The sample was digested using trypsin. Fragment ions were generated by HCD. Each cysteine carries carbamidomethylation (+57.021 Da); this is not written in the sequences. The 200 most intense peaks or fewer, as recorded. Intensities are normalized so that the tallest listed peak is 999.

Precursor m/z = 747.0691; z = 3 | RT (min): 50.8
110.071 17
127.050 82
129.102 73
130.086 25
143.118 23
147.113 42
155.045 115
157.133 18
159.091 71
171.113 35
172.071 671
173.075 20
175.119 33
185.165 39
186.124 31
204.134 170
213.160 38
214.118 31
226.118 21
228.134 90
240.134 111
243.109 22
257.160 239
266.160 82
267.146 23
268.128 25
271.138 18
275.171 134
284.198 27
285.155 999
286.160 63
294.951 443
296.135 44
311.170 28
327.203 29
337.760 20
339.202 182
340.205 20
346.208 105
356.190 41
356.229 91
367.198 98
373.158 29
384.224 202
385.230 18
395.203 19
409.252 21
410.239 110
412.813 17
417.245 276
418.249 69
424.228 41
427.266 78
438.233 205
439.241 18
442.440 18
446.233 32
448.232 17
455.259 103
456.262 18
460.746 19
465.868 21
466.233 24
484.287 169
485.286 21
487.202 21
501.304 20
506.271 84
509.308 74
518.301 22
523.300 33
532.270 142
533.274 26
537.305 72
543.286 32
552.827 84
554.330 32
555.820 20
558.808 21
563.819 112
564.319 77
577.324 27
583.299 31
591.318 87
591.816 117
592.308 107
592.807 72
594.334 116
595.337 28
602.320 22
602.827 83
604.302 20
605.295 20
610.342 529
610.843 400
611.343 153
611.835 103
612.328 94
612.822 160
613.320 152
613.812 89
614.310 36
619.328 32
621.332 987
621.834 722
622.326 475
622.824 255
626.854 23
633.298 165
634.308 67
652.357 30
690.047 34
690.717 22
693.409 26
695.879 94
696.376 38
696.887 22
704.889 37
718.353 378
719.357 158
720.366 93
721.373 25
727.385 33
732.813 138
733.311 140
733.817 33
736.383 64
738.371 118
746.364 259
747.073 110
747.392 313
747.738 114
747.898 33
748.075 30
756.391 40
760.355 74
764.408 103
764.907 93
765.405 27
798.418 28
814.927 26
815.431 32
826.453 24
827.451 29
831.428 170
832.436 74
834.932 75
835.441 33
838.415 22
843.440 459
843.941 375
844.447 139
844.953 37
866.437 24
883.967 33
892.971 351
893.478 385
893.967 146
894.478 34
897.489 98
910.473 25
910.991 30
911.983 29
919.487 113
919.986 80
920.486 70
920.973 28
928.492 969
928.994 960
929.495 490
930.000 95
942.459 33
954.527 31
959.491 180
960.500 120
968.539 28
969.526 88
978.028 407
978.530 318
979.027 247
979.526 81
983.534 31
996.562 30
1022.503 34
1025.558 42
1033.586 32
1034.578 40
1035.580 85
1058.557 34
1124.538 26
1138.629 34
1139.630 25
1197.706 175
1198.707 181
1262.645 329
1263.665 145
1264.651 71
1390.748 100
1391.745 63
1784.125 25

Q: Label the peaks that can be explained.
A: y(1) (147.11); y(2) (204.13); y(3) (275.17); y(4) (346.21); y(5) (417.25); y(6) (532.27); y(7) (718.35); y(8) (831.43); y(9) (959.49); y(10) (1058.56); y(12) (1262.65); y(13) (1390.75); y(13)^2 (695.88); y(14)^2 (764.41); y(15)^2 (814.93); y(16)^2 (843.44); y(17)^2 (892.97); y(18)^2 (928.49); y(19)^2 (978.03); y(19)^3 (652.36); y(20)^3 (690.05); b(2) (172.07); b(3) (285.16); b(4) (384.22); b(5) (455.26); b(6) (554.33); b(11) (1034.58); b(12)^2 (591.32); b(14)^2 (704.89); b(17)^2 (911.98); y(1)-H2O (129.10); y(1)-NH3 (130.09); y(2)-H2O (186.12); y(9)-NH3 (942.46); y(16)-NH3^2 (834.93); y(17)-H2O^2 (883.97); y(18)-H2O^2 (919.49); y(19)-NH3^2 (969.53); y(20)-H2O^2 (1025.56); b(2)-NH3 (155.05); b(3)-H2O (267.15); b(3)-NH3 (268.13); b(4)-NH3 (367.20); b(5)-NH3 (438.23); b(6)-NH3 (537.31); b(13)-NH3 (1263.67); a(3) (257.16); a(4) (356.23); a(5) (427.27); precursor^3 (747.07); VA-CO internal (143.12); VA internal (171.11); LV-CO internal (185.17); LV internal (213.16); AAA internal (214.12); NL internal (228.13); HK internal (266.16); AAAG internal (271.14); LVA internal (284.20); GTH internal (296.14); NLV internal (327.20); VGTH internal (395.20); GTHK internal (424.23); H immonium (110.07); W immonium (159.09); b(2) isotope (173.08); b(3) isotope (286.16); b(4) isotope (385.23); y(5) isotope (418.25); b(5) isotope (456.26); y(6) isotope (533.27); b(12)^2 isotope (591.82); y(13)^2 isotope (696.38); y(7) isotope (719.36); y(7) 2nd isotope (720.37); y(7) 3rd isotope (721.37); y(14)^2 isotope (764.91); y(14)^2 2nd isotope (765.41); y(15)^2 isotope (815.43); y(8) isotope (832.44); y(16)-NH3^2 isotope (835.44); y(16)^2 isotope (843.94); y(16)^2 2nd isotope (844.45); y(16)^2 3rd isotope (844.95); y(17)^2 isotope (893.48); y(18)-H2O^2 isotope (919.99); y(18)-H2O^2 2nd isotope (920.49); y(18)^2 isotope (928.99); y(18)^2 2nd isotope (929.50); y(18)^2 3rd isotope (930.00); y(9) isotope (960.50); y(19)^2 isotope (978.53); y(19)^2 2nd isotope (979.03); y(19)^2 3rd isotope (979.53); y(13) isotope (1391.75)

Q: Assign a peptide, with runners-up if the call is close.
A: GNLVAVGTHKGFVQIWDAAAGK [99%]